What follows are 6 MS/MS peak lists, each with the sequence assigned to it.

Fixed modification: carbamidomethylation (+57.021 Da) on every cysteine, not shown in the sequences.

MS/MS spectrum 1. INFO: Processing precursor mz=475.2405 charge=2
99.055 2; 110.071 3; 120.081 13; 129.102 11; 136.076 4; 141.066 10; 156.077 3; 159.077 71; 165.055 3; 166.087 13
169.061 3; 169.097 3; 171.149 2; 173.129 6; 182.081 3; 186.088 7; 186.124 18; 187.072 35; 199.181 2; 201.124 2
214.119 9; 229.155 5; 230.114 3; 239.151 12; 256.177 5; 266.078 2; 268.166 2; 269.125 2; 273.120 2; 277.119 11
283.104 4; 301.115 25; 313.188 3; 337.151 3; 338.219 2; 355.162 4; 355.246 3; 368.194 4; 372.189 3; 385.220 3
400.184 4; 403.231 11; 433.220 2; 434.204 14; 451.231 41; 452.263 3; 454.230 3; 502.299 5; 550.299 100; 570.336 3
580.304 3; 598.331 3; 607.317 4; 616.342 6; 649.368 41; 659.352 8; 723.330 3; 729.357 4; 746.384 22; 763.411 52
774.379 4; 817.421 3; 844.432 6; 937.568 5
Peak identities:
| m/z | ion |
|---|---|
| 166.087 | y1 |
| 451.231 | y3 |
| 550.299 | y4 |
| 649.368 | y5 |
| 763.411 | y6 |
| 187.072 | b2 |
| 301.115 | b3 |
| 400.184 | b4 |
| 277.119 | y2-18 |
| 433.220 | y3-18 |
| 434.204 | y3-17 |
| 746.384 | y6-17 |
| 817.421 | y7-17 |
| 169.061 | b2-18 |
| 283.104 | b3-18 |
| 159.077 | a2 |
| 273.120 | a3 |
| 372.189 | a4 |
| 186.088 | int. AN |
| 186.124 | int. NV-28 |
| 214.119 | int. NV |
| 256.177 | int. VR |
| 313.188 | int. NVV |
| 355.246 | int. VVR |
| 385.220 | int. VRE |
| 120.081 | Imm-F |
Leading candidate: DANVVREF (confidence 0.99)
Formula: C41H64N12O14
Precursor error: -0.1 ppm
Order not fixed by the main ion series: D1-A2, R6-E7

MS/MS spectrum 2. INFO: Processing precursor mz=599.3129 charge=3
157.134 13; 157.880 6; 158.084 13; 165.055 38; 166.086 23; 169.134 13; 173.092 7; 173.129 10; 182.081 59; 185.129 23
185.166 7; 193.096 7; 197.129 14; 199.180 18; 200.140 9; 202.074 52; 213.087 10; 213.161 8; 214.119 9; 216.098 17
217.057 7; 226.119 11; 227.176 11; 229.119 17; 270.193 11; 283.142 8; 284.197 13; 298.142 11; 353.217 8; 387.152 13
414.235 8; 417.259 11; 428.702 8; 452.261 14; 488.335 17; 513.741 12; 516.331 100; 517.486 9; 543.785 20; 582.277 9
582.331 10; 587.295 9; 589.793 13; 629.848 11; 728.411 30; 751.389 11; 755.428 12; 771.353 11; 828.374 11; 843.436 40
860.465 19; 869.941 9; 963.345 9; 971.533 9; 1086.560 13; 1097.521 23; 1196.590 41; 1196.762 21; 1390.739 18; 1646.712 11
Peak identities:
| m/z | ion |
|---|---|
| 182.081 | y1 |
| 270.193 | b2 |
| 417.259 | b3 |
| 516.331 | b4 |
| 728.411 | b6 |
| 843.436 | b7 |
| 971.533 | b8 |
| 1086.560 | b9 |
| 543.785 | b9^2+ |
| 587.295 | b10^2+ |
| 751.389 | b13^2+ |
| 488.335 | a4 |
Leading candidate: IRFVPDDKDSLSQIY (confidence 0.99)
Formula: C81H126N20O26
Precursor error: +0.9 ppm
Order not fixed by the main ion series: I1-R2, P5-D6, L11-Q13

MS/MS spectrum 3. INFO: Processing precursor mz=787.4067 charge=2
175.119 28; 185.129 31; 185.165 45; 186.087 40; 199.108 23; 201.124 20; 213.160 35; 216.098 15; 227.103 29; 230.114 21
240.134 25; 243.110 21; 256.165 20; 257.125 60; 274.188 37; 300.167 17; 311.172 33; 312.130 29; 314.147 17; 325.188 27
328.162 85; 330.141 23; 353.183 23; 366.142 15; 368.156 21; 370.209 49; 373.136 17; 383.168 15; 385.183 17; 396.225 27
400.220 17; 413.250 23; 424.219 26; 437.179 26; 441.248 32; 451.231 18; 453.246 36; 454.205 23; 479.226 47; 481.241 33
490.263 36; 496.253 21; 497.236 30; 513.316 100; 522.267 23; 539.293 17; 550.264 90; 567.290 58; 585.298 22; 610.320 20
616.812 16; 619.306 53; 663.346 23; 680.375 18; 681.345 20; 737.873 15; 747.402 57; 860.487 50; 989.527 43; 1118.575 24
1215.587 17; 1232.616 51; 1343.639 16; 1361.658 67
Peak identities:
| m/z | ion |
|---|---|
| 175.119 | y1 |
| 274.188 | y2 |
| 490.263 | y4 |
| 619.306 | y5 |
| 747.402 | y6 |
| 860.487 | y7 |
| 989.527 | y8 |
| 1118.575 | y9 |
| 1232.616 | y10 |
| 616.812 | y10^2+ |
| 1361.658 | y11 |
| 737.873 | y12^2+ |
| 213.160 | b2 |
| 1215.587 | y10-17 |
| 1343.639 | y11-18 |
| 185.165 | a2 |
| 373.136 | int. ENE |
Leading candidate: VLENEELKESEVR (confidence 0.99)
Formula: C66H112N18O26
Precursor error: -0.4 ppm
Order not fixed by the main ion series: S10-E11

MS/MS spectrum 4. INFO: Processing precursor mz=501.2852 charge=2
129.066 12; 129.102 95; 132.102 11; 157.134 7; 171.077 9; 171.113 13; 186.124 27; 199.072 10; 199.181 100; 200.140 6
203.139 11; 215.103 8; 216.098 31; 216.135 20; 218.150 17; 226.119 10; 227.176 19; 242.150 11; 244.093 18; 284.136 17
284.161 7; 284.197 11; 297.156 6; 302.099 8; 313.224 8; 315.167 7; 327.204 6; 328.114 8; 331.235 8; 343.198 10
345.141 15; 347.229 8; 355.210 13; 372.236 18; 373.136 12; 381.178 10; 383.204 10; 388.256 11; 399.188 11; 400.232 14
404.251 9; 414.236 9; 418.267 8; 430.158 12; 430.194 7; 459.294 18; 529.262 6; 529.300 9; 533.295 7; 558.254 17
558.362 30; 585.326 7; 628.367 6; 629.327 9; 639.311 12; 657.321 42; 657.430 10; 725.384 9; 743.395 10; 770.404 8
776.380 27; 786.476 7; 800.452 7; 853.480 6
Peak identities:
| m/z | ion |
|---|---|
| 218.150 | y2 |
| 331.235 | y3 |
| 388.256 | y4 |
| 459.294 | y5 |
| 558.362 | y6 |
| 657.430 | y7 |
| 786.476 | y8 |
| 216.098 | b2 |
| 345.141 | b3 |
| 129.102 | y1-18 |
| 200.140 | y2-18 |
| 313.224 | y3-18 |
| 199.072 | b2-17 |
| 328.114 | b3-17 |
Leading candidate: TNEVVAGIAK (confidence 0.99)
Formula: C43H76N12O15
Precursor error: +0.5 ppm
Order not fixed by the main ion series: T1-N2, A9-K10

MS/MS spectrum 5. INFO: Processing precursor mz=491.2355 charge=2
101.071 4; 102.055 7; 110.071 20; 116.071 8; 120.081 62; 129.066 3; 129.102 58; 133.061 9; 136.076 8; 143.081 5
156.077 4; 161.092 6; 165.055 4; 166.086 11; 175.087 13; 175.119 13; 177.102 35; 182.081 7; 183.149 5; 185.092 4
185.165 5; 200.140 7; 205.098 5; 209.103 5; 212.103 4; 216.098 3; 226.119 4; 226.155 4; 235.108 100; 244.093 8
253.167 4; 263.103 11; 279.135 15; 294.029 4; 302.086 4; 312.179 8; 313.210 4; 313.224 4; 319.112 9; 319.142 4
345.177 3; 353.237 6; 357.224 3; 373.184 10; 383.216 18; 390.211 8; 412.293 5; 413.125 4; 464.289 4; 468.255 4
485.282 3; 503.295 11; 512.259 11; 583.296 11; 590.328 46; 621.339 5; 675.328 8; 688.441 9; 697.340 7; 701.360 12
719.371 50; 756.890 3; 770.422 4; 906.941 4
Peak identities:
| m/z | ion |
|---|---|
| 390.211 | y3 |
| 503.295 | y4 |
| 590.328 | y5 |
| 719.371 | y6 |
| 263.103 | b2 |
| 216.098 | y2-18 |
| 373.184 | y3-17 |
| 485.282 | y4-18 |
| 701.360 | y6-18 |
| 235.108 | a2 |
| 357.224 | int. SIR |
| 101.071 | Imm-Q |
| 102.055 | Imm-E |
| 120.081 | Imm-F |
Leading candidate: DFESIRQS (confidence 0.99)
Formula: C41H64N12O16
Precursor error: +0.1 ppm
Order not fixed by the main ion series: D1-F2, R6-S8

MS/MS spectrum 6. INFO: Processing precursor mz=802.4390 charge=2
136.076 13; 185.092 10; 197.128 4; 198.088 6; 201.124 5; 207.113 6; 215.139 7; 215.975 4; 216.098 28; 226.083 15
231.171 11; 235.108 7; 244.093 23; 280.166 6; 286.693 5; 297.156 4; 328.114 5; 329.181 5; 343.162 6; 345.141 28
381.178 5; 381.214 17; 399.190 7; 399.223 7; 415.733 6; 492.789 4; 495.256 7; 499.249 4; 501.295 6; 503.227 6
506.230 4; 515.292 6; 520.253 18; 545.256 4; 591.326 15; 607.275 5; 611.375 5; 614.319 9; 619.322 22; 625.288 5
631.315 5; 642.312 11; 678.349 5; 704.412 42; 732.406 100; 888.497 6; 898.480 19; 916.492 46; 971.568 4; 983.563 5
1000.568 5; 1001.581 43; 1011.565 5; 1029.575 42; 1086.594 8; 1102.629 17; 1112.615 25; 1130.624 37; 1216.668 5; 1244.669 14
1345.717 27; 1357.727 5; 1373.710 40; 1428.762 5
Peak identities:
| m/z | ion |
|---|---|
| 231.171 | y2 |
| 235.108 | b2 |
| 520.253 | b4 |
| 619.322 | b5 |
| 732.406 | b6 |
| 916.492 | b8 |
| 1029.575 | b9 |
| 515.292 | b9^2+ |
| 1130.624 | b10 |
| 1244.669 | b11 |
| 1373.710 | b12 |
| 503.227 | b4-17 |
| 898.480 | b8-18 |
| 1011.565 | b9-18 |
| 1112.615 | b10-18 |
| 614.319 | b11-17^2+ |
| 678.349 | b12-18^2+ |
| 207.113 | a2 |
| 591.326 | a5 |
| 704.412 | a6 |
| 888.497 | a8 |
| 1001.581 | a9 |
| 1102.629 | a10 |
| 1216.668 | a11 |
| 1345.717 | a12 |
| 185.092 | int. PS |
| 197.128 | int. IT-18 |
| 198.088 | int. TN-18 |
| 201.124 | int. SI |
| 215.139 | int. IT |
| 216.098 | int. TN |
| 226.083 | int. NE-18 |
| 244.093 | int. NE |
| 329.181 | int. ITN |
| 343.162 | int. NEV |
| 345.141 | int. TNE |
| 399.223 | int. PSIT |
| 642.312 | int. PSITNE |
| 136.076 | Imm-Y |
Leading candidate: YAERVLPSITNEVL (confidence 0.99)
Formula: C72H118N18O23
Precursor error: +1.1 ppm
Order not fixed by the main ion series: Y1-A2, E3-R4, P7-S8, V13-L14

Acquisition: Biological source: Caenorhabditis elegans. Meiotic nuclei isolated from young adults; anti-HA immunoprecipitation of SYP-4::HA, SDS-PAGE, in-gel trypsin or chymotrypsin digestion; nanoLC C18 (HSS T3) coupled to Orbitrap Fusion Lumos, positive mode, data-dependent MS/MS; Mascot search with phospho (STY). Digestion was done with chymotrypsin.